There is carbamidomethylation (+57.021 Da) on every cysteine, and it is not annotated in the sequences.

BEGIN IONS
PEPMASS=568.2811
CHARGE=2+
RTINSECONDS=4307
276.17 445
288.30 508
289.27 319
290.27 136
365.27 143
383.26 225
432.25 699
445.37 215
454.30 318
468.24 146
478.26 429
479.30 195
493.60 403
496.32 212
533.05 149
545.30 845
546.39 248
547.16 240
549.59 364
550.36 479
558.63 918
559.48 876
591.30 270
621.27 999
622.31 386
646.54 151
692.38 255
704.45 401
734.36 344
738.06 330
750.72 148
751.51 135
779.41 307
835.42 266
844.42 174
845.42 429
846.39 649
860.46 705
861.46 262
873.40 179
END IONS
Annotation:
| m/z | ion |
|---|---|
| 276.17 | y2 |
| 432.25 | y3 |
| 545.30 | y4 |
| 692.38 | y5 |
| 779.41 | y6 |
| 454.30 | y7 2+ |
| 591.30 | b5 |
| 704.45 | b6 |
| 860.46 | b7 |
| 445.37 | y7-H2O 2+ |
| 546.39 | y4 iso1 |
| 861.46 | b7 iso1 |
Peptide: LDQSFIRPC 99%
PTMs: only the fixed ones | Cleavages seen: 6 of 8 | Observed mass: 1134.548 Da | Peptide ends: one end was not made by the enzyme | Stretches of unproven order: L1-D2, P8-C9

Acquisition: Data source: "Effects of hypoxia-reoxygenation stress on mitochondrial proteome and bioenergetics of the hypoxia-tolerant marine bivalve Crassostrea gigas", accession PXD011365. The sample comes from Magallana gigas. The sample: material: gill mitochondria; extract: phosphoprotein-enriched mitochondrial proteins. The digestion used trypsin. The peptide ions were fragmented by CID. Fragments were measured at unit resolution, so match them within 0.5 m/z.